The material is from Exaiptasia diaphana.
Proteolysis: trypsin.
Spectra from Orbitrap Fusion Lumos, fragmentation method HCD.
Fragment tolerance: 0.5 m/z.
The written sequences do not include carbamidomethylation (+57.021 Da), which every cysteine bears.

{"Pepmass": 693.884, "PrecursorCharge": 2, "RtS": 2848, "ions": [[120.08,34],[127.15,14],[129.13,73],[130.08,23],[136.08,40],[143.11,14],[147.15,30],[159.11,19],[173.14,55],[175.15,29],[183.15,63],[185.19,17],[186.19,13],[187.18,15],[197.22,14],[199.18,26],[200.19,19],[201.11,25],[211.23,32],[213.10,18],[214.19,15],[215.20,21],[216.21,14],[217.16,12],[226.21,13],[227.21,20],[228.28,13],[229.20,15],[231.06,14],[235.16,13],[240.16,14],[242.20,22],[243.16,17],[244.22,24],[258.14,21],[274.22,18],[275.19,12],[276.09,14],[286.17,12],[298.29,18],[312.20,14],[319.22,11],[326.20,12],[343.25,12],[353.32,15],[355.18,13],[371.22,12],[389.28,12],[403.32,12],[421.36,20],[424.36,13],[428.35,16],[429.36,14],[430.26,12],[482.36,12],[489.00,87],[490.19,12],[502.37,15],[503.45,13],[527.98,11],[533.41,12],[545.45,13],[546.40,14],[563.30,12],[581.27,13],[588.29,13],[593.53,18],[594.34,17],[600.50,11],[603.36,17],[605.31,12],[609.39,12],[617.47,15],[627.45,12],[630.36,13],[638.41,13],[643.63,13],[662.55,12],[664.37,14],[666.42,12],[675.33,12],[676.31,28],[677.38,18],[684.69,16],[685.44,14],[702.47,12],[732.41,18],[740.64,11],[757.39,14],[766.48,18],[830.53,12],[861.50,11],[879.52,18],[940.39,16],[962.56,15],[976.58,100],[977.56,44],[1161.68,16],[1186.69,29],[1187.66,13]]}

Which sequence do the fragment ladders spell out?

The neutral mass of the precursor (m/z 693.884, 2+) is 1385.753 Da.

From the C-terminus, the y series, with water plus one proton (19.018) as its origin:
y1 147.15: +128.13 = K/Q
y3 389.28: +242.13 = maybe E + L/I, or K/Q + N; order not shown
y4 502.37: +113.09 = L/I
y5 617.47: +115.10 = D
y6 732.41: +114.94 = D
y7 879.52: +147.11 = F
y8 976.58: +97.06 = P
y10 1186.69: +210.11 = maybe L/I + P; order not shown
The whole peptide (MH+) lies 200.07 above the last y ion, matching maybe A + E, or L/I + S, or T + V; order not shown

The b series is read from the N-terminus and starts from a proton (1.007):
b2 201.11: +200.10 = maybe A + E, or L/I + S, or T + V; order not shown
b3 298.29: +97.18 = P

Across the two ladders, b 298.29 to the complement of y 976.58: 112.90 = L/I

So far the sequence reads [gap 200.10]PLPFDDL[gap 242.13](K/Q), with masses in place of the unread parts. L = Leu or Ile.

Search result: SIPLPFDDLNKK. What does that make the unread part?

The gap of 200.10 is SI, calculated 200.116.
The gap of 242.13 is NK, calculated 242.138.
Total: 1385.755 Da calculated, 1385.753 Da from the precursor.

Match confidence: high, 99%
Peaks accounted for: y1 = 147.15, y3 = 389.28, y4 = 502.37, y5 = 617.47, y6 = 732.41, y7 = 879.52, y8 = 976.58, y8²⁺ = 489.00, y9²⁺ = 545.45, y10 = 1186.69, b2 = 201.11, b3 = 298.29, y1-H2O = 129.13, y3-H2O = 371.22, b2-H2O = 183.15, a2 = 173.14, immonium F = 120.08, y8 13C = 977.56, y10 13C = 1187.66